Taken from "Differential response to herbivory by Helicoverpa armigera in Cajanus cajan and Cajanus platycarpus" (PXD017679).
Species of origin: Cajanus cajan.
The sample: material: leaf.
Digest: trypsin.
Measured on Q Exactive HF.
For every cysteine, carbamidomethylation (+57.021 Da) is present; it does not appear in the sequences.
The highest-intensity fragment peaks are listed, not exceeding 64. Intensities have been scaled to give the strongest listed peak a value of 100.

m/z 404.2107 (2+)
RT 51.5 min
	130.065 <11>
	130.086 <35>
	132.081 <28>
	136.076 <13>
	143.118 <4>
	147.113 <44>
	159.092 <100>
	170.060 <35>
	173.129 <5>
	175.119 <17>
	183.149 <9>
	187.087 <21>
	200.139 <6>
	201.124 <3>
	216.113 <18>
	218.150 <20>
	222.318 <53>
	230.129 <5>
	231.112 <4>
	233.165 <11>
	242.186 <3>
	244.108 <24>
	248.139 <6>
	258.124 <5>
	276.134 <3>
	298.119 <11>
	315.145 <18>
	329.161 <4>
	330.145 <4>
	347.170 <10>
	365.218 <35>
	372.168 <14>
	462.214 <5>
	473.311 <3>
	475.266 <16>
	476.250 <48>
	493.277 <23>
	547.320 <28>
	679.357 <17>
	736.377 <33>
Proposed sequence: AGWQFAK
How sure: very high
Modified residues: none
Mass error: -0.8 ppm
Protein: Dihydroflavonol-4-reductase (KK1_020433, A0A151UA93)
Position in protein: 169-175
Organism: Cajanus cajan
Measured neutral mass: 806.407 Da
Order not fixed by the main ion series: none
Peak labels: 130.086 y1-NH3, 147.113 y1, 159.092 imm(W), 200.139 y2-H2O, 201.124 y2-NH3, 216.113 internal GW-CO, 218.150 y2, 244.108 internal GW, 248.139 internal QF-CO, 276.134 internal QF, 315.145 b3, 347.170 internal QFA, 365.218 y3, 372.168 internal GWQ, 462.214 internal WQF, 475.266 y4-H2O, 476.250 y4-NH3, 493.277 y4, 679.357 y5, 736.377 y6